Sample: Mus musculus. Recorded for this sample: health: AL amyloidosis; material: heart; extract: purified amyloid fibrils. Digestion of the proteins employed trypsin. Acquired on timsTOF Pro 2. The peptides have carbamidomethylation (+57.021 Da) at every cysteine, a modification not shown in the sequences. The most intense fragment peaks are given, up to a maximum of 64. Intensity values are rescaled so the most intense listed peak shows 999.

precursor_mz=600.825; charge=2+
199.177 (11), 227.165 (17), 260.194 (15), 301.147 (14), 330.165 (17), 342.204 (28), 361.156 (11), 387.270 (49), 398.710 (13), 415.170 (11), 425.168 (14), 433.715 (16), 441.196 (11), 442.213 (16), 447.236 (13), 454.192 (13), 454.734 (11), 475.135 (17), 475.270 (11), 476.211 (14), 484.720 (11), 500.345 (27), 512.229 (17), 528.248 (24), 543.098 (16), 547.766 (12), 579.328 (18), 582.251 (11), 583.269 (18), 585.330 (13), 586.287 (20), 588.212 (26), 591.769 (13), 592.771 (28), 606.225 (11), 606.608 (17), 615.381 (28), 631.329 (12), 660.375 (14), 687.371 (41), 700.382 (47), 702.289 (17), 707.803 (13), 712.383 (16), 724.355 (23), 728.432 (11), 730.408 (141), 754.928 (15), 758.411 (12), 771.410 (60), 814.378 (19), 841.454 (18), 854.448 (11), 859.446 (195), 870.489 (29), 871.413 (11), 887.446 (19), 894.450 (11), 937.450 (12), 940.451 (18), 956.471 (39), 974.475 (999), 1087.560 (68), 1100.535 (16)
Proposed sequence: LIDEDDILVR
Reliability: 99%
PTMs: none; Elemental formula: C52H89N13O19; Calculated mass: 1199.6398 Da; Intensity explained: 63%; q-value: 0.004; From protein: Complement C4-B (C4b, P01029); Residues: 764-773; Protein's organism: Mus musculus; Observed mass: 1199.635 Da
Fragment assignments: 199.18 a2; 342.20 b3; 387.27 y3; 615.38 y5; 730.41 y6; 814.38 b7; 859.45 y7; 956.47 y8-H2O; 974.48 y8; 1087.56 y9